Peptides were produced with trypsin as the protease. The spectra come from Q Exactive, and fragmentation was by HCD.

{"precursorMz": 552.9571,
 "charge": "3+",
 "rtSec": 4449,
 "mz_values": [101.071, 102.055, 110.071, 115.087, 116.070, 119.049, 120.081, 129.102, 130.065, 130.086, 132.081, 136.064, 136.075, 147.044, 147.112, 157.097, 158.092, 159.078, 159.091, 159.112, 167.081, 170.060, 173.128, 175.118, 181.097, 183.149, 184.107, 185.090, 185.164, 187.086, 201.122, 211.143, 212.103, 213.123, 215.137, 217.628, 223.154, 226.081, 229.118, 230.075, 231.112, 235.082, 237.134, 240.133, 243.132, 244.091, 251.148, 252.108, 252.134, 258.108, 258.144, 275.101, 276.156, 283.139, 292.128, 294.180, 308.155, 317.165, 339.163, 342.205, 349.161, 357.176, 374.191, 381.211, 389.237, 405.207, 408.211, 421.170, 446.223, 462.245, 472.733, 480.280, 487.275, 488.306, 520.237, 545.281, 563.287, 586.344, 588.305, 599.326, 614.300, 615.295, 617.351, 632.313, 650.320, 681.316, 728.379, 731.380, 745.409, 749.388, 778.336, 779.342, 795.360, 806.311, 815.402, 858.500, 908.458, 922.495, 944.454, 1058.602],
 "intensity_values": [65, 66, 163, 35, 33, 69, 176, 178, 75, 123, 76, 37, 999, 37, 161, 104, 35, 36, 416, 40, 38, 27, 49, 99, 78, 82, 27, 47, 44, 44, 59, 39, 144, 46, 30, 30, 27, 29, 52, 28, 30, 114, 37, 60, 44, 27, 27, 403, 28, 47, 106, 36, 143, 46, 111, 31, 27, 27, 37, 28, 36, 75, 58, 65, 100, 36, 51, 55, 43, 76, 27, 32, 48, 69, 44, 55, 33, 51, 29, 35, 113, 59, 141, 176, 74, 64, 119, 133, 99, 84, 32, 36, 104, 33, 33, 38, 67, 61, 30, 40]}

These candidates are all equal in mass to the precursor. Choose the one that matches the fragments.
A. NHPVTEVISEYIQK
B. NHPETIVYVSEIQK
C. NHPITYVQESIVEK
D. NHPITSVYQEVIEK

NHPITSVYQEVIEK (D). Matched ions (b and y): 3 for A, 3 for B, 7 for C and 13 for D.

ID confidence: 99%
Annotated peaks: 147.112 y1, 276.156 y2, 389.237 y3, 488.306 y4, 617.351 y5, 745.409 y6, 908.458 y7, 252.108 b2, 349.161 b3, 462.245 b4, 563.287 b5, 650.320 b6, 749.388 b7, 129.102 y1-H2O, 130.086 y1-NH3, 258.144 y2-H2O, 728.379 y6-NH3, 446.223 y7-NH3++, 235.082 b2-NH3, 545.281 b5-H2O, 632.313 b6-H2O, 731.380 b7-H2O, 183.149 int. PI-CO, 201.122 int. EV-CO, 211.143 int. PI, 215.137 int. IT, 229.118 int. EV, 243.132 int. IE, 258.108 int. QE, 292.128 int. YQ, 339.163 int. QEV-H2O, 357.176 int. QEV, 421.170 int. YQE, 520.237 int. VYQE, 101.071 Q immonium, 102.055 E immonium, 110.071 H immonium, 136.075 Y immonium